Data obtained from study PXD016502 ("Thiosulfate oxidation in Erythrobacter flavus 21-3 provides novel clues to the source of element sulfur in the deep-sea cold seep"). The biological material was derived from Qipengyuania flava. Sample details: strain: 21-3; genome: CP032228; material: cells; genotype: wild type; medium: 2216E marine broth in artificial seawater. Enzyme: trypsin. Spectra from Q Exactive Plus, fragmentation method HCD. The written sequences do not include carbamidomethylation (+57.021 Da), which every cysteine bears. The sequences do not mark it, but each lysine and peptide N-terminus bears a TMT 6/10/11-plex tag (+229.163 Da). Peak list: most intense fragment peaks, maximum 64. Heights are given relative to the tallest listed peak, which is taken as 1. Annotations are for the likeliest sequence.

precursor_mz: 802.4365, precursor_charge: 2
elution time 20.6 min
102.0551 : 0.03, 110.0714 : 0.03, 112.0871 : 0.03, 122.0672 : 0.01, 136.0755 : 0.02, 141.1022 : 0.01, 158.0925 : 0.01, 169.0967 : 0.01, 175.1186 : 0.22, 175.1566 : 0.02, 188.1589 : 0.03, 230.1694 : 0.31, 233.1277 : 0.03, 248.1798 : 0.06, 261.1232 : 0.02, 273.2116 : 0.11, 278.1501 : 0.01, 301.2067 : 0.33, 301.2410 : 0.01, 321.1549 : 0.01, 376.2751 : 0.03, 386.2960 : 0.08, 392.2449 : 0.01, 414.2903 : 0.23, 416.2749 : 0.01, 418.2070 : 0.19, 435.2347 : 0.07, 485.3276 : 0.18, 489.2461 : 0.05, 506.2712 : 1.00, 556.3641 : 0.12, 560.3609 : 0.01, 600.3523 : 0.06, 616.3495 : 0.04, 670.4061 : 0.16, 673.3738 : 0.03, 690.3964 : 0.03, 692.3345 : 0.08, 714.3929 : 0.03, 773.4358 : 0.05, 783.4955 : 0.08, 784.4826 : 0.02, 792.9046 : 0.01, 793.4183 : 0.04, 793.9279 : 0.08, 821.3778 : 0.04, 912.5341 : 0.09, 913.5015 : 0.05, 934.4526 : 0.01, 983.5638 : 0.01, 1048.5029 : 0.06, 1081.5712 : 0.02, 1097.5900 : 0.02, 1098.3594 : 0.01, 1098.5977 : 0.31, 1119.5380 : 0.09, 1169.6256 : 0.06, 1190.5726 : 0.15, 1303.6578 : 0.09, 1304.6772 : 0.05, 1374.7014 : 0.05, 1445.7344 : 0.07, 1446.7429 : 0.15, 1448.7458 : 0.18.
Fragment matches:
mz,ion
175.1186,y1 +R
435.2347,y3 +PY
506.2712,y4 +A
692.3345,y6 +AD
821.3778,y7 +E
934.4526,y8 +L
1048.5029,y9 +N
1119.5380,y10 +A
1190.5726,y11 +A
1303.6578,y12 +I
301.2067,b1 +A
414.2903,b2 +I
485.3276,b3 +A
556.3641,b4 +A
670.4061,b5 +N
783.4955,b6 +L
912.5341,b7 +E
983.5638,b8 +A
1098.5977,b9 +D
1169.6256,b10 +A
158.0925,y1-NH3
321.1549,y2-NH3
418.2070,y3-NH3
489.2461,y4-NH3
1081.5712,b9-NH3
273.2116,a1
386.2960,a2
793.9279,prec-NH3^2
141.1022,internal-AP-CO
169.0967,internal-AP
233.1277,internal-PY-CO
261.1232,internal-PY
102.0551,immonium E
112.0871,immonium R-NH3
136.0755,immonium Y
230.1694,whole tag
Best candidate: AIAANLEADAPYR
Match probability: 99%
Not ruled out: none close
Calculated mass: 1602.8569 Da; Precursor mass error: +1.0 ppm; Explained intensity: 80%; Cleavages seen: 11 of 12; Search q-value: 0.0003; Protein match: NADH-quinone oxidoreductase subunit I (nuoI, A0A222EVE0); Position in protein: 149-161; Observed mass: 1602.858 Da; Order taken from the database: P11-Y12